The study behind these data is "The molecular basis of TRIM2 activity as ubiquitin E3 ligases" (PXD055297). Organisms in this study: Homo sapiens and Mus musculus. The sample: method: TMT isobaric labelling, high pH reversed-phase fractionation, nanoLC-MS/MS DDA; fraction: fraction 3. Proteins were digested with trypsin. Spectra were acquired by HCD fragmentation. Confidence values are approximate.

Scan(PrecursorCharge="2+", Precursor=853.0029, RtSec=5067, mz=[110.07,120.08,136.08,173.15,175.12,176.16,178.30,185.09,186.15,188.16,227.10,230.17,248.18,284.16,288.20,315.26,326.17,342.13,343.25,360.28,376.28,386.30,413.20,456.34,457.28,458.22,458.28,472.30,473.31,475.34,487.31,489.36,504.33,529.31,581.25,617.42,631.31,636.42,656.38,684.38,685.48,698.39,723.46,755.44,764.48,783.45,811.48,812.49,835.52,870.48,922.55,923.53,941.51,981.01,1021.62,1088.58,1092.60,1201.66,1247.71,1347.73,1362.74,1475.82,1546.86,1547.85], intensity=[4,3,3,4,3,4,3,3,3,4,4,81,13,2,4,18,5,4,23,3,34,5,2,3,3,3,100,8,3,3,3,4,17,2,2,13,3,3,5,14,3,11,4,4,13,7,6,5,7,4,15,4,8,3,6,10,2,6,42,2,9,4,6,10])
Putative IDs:
1. [TMT6plex]-IDPEVSAFLQK[TMT6plex] - 0.99
Modified residues: a TMT 6/10/11-plex tag on the N-terminus and a TMT 6/10/11-plex tag on K11
Molecular formula: C73[13C]8H131N15[15N]2O22
Explained intensity: 75%
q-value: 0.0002
Protein: Phosphomannomutase 1 (Pmm1, O35621)
Residues: 31-41
Organism: Mus musculus
Measured neutral mass: 1703.991 Da
Annotated peaks:
376.28	y1+
504.33	y2+
617.42	y3+
764.48	y4+
835.52	y5+
922.55	y6+
1021.62	y7+
1247.71	y9+
1362.74	y10+
343.25	b1+
458.28	b2+
684.38	b4+
783.45	b5+
870.48	b6+
941.51	b7+
1088.58	b8+
1201.66	b9+
487.31	y2-NH3+
315.26	a1+
656.38	a4+
227.10	internal PE
326.17	internal PEV
342.13	internal DPE
413.20	internal PEVS
631.31	internal PEVSAF
120.08	imm(F)
230.17	intact tag